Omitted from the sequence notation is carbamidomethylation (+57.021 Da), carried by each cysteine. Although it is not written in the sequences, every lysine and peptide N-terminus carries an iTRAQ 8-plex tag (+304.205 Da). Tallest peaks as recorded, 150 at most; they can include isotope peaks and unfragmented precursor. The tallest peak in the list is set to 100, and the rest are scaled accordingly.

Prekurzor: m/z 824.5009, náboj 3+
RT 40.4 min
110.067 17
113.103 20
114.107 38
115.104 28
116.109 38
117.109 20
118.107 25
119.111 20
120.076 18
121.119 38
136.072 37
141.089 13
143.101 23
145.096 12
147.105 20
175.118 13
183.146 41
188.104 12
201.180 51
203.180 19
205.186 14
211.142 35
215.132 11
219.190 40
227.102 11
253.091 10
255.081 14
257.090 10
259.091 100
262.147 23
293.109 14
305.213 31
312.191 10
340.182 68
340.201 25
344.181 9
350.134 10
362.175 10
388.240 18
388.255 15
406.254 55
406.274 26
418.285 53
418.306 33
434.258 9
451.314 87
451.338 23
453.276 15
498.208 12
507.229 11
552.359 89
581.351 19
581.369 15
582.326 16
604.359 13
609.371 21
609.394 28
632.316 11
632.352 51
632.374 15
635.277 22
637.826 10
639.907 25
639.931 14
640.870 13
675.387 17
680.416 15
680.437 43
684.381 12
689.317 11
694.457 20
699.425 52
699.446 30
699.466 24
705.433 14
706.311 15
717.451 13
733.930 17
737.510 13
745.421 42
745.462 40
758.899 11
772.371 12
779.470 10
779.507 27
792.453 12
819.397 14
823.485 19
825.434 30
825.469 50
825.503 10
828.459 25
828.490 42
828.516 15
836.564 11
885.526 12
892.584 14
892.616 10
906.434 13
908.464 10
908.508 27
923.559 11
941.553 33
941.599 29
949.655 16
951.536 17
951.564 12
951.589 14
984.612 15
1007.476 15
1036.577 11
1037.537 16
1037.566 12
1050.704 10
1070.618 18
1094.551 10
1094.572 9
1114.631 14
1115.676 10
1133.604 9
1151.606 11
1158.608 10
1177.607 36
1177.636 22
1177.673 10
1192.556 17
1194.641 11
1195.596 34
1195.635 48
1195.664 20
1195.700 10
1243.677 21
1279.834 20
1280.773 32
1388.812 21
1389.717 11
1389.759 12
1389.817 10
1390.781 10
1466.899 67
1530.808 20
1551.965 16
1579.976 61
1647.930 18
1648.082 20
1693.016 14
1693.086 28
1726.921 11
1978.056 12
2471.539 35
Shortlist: {"KVITLDMGLLVAGTK": "99%"}
Intensity explained: 25%; Backbone bonds with an ion: 13 of 14; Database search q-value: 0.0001; Precursor neutral mass: 2470.481 Da; Order taken from the database: L5-D6
Fragment matches:
113.103 → reporter
114.107 → reporter
115.104 → reporter
116.109 → reporter
117.109 → reporter
118.107 → reporter
119.111 → reporter
121.119 → reporter
305.213 → tag ion
451.314 → y1
552.359 → y2
609.394 → y3
639.907 → b6++
680.416 → y4
705.433 → b7++
733.930 → b8++
737.510 → b1
779.507 → y5
836.564 → b2
892.584 → y6
923.559 → b12-NH3++
949.655 → b3
951.589 → b13-H2O++
1050.704 → b4
1466.899 → b8
1551.965 → a9
1579.976 → b9
1693.086 → b10
2471.539 → precursor

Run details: In terms of species, the sample is from Arachis hypogaea. Experimental condition: run type: fraction series; material: shell; extract: high-pH reversed-phase peptide fraction; itraq channels: mixed treatment conditions. Peptides were generated by digestion with trypsin. The instrument used was TripleTOF 5600.